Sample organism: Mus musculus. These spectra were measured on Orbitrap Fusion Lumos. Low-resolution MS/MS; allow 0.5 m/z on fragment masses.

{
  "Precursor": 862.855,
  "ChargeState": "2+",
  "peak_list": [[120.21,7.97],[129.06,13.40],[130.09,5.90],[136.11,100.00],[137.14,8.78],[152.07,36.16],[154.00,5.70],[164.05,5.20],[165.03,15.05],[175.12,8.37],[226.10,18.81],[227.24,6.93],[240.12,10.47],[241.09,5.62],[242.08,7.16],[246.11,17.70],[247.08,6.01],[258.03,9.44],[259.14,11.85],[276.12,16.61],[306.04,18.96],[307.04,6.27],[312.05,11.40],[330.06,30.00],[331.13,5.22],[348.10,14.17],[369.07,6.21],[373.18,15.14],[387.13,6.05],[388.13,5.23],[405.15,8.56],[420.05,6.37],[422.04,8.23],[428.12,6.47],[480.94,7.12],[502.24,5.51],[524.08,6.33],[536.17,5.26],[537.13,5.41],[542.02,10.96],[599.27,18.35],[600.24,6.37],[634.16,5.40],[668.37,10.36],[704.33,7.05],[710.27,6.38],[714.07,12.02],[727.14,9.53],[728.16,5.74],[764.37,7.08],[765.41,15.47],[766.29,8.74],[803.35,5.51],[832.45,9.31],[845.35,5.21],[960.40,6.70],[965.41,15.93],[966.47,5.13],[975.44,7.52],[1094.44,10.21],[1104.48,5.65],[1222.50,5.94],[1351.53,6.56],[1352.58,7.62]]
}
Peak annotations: y1+ (175.12); y3+ (373.18); y4+ (502.24); y5+ (599.27); y6+ (766.29); y8+ (960.40); b3+ (405.15); b11+ (1352.58); y6-H3PO4+ (668.37); y9-H3PO4+ (965.41); y10-H3PO4+ (1094.44); y11-H3PO4+ (1222.50); b3-H2O+ (387.13); a5+ (634.16); b2-H2O+ or y2-H2O+ (258.03); y2-NH3+ or b2-NH3+ (259.14); b2+ or y2+ (276.12); y7-H3PO4+ or b6+ (765.41); y5+ iso1 (600.24); y9-H3PO4+ iso1 (966.47)
Putative IDs:
1) FQEQECPPS[Phospho]PEPTR (98%)
Modifications: phosphorylation on S9; Theoretical neutral mass: 1723.6913 Da; Matched intensity: 28%; Organism: Mus musculus; Precursor neutral mass: 1723.695 Da